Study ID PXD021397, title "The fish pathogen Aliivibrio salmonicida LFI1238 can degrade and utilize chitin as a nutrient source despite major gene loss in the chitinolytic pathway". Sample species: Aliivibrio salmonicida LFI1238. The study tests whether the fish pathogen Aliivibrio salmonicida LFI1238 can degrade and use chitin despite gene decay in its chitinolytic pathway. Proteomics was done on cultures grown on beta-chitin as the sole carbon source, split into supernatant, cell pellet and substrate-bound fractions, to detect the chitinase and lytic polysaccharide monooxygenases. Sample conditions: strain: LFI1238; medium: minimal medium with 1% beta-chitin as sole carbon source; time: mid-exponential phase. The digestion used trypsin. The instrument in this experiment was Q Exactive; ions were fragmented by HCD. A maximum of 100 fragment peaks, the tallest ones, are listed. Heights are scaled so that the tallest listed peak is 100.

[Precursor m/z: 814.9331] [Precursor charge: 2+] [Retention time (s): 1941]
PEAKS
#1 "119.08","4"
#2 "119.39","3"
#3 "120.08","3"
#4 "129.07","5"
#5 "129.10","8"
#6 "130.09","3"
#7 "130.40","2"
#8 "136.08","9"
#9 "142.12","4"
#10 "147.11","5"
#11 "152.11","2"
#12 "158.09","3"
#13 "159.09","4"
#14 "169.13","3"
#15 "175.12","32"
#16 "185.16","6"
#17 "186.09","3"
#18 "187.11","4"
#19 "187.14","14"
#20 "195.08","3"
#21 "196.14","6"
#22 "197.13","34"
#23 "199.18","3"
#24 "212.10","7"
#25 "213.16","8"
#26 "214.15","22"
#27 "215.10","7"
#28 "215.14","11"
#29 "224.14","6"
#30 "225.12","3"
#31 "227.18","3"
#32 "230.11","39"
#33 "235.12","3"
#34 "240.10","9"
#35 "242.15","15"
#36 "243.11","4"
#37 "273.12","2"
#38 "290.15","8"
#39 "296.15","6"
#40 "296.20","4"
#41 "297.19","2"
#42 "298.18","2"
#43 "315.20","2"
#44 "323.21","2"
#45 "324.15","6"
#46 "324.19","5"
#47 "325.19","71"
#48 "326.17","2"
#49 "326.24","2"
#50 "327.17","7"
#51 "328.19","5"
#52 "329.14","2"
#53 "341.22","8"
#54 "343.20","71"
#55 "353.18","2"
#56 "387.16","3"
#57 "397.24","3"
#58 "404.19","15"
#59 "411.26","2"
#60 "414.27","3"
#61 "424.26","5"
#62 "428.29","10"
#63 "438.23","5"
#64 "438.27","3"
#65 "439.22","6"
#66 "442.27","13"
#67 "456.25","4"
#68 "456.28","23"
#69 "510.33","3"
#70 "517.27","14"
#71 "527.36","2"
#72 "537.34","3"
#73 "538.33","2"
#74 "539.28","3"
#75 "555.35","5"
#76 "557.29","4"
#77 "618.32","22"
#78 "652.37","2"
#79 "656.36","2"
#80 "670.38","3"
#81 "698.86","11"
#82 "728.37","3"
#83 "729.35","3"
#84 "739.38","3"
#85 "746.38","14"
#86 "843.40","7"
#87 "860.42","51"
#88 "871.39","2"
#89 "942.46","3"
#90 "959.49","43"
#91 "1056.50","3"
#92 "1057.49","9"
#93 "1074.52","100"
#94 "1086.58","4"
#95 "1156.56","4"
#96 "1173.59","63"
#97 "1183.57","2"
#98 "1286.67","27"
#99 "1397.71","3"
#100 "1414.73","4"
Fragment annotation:
* 158.09 = y1-17
* 175.12 = y1
* 185.16 = LV-28 internal
* 187.11 = VD-28 internal
* 187.14 = a2
* 197.13 = b2-18
* 212.10 = TQ-18 internal
* 213.16 = LV internal
* 214.15 = QL-28 internal
* 215.10 = VD internal
* 215.14 = b2
* 230.11 = TQ internal
* 242.15 = QL internal
* 243.11 = NQ internal
* 273.12 = y2-17
* 290.15 = y2
* 315.20 = a3
* 325.19 = b3-18
* 326.17 = b3-17
* 328.19 = LVD internal
* 329.14 = DVN internal
* 341.22 = QLV internal
* 343.20 = b3
* 387.16 = y3-17
* 404.19 = y3
* 428.29 = a4
* 438.27 = b4-18
* 442.27 = TQLV internal
* 456.25 = QLVD internal
* 456.28 = b4
* 517.27 = y4
* 527.36 = a5
* 537.34 = b5-18
* 538.33 = b5-17
* 555.35 = b5
* 618.32 = y5
* 652.37 = b6-18
* 670.38 = b6
* 698.86 = y12-18^2
* 728.37 = y6-18
* 729.35 = y6-17
* 746.38 = y6
* 843.40 = y7-17
* 860.42 = y7
* 942.46 = y8-17
* 959.49 = y8
* 1056.50 = y9-18
* 1057.49 = y9-17
* 1074.52 = y9
* 1156.56 = y10-17
* 1173.59 = y10
* 1286.67 = y11
* 1397.71 = y12-17
* 1414.73 = y12
Best candidate: ITQLVDVNQTLNDR
How sure: almost certain
Molecular formula: C68H117N21O25 | Share of listed intensity explained: 83% | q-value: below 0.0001 | Protein match: Exported protein (VSAL_I0883, B6EHY9)